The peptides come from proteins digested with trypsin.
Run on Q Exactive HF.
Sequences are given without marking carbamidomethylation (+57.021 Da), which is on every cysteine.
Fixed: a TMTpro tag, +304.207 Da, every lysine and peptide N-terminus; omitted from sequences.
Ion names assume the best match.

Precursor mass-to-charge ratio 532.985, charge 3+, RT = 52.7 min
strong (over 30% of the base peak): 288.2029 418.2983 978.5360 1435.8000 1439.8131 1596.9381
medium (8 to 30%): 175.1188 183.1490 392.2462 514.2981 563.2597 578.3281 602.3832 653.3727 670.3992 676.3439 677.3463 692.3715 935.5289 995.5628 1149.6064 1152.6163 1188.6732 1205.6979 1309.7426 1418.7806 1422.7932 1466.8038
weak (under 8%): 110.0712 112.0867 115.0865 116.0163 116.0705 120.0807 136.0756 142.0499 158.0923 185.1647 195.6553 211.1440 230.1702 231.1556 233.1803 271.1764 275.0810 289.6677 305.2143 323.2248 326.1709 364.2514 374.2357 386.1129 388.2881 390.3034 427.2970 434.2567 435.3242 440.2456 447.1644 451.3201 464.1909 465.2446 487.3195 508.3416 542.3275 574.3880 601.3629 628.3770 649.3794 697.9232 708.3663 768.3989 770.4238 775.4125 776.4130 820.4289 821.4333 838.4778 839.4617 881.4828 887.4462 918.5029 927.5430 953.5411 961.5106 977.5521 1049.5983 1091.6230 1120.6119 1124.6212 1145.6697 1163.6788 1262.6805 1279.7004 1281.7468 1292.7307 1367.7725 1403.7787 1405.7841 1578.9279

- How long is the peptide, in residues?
  Residue count: 11.

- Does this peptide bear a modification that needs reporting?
  None.

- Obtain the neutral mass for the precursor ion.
  1595.933 Da, calculated as (m/z − 1.00728) × 3.

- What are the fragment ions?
  112.0867 imm. R-NH3
158.0923 y1-NH3+
175.1188 y1+
271.1764 y2-NH3+
288.2029 y2+
305.2143 tag ion
326.1709 int(PLD)
364.2514 a1+
392.2462 b1+
514.2981 y4+
542.3275 b7++
574.3880 a3+
602.3832 b3+
653.3727 y5-NH3+
670.3992 y5+
708.3663 int(PLDRPE)
768.3989 y6-NH3+
881.4828 y7-NH3+
927.5430 b6+
977.5521 y8-H2O+
978.5360 y8-NH3+
995.5628 y8+
1091.6230 y9-NH3+
1163.6788 b8-NH3+
1188.6732 y10-NH3+
1205.6979 y10+
1281.7468 a9+
1309.7426 b9+
1596.9381 precursor+

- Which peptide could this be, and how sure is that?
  {"SPIPLDRPELR": "99%"}